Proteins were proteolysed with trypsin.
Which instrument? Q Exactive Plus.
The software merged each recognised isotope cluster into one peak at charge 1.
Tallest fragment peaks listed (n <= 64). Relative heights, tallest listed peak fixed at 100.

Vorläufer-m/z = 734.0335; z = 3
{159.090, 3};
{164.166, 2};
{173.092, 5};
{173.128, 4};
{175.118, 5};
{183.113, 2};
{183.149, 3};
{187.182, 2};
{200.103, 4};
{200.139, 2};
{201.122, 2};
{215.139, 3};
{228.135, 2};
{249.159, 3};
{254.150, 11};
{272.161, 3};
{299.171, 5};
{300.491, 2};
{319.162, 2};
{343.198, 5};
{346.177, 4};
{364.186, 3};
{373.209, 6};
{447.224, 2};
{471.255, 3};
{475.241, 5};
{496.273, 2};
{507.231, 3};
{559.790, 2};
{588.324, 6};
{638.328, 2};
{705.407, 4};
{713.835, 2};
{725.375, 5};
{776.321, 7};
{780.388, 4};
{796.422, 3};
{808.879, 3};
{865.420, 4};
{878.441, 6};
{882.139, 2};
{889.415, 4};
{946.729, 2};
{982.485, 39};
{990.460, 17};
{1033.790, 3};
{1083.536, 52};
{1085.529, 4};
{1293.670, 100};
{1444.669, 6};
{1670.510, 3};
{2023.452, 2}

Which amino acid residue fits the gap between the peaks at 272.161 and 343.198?
For a gap of 71.037, the match is alanine (A), with residue mass 71.037.

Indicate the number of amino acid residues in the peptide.
It has 20 residues.

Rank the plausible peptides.
ATVAQIATC[Trioxidation]PITGEAHLYHR (strong)

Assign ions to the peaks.
175.118	y1
475.241	y3
588.324	y4
796.422	y6
982.485	y8
1083.536	y9
1293.670	y11
1444.669	y12
808.879	y14²⁺
865.420	y15²⁺
173.092	b2
272.161	b3
343.198	b4
471.255	b5
638.328	y11-H2O²⁺
713.835	y12-H2O²⁺
254.150	b3-H2O
889.415	b9-H2O
173.128	int(TV-CO)
183.113	int(TV-H2O)
200.103	int(AQ)
201.122	int(TV)
215.139	int(IT)
299.171	int(VAQ)

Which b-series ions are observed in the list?
b2, b3, b4 and b5.

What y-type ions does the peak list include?
y1, y3, y4, y6, y8, y9, y11, y12, y14 and y15.

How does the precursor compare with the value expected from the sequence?
Referenced to the computed m/z of 734.0320, the error is +2.0 ppm.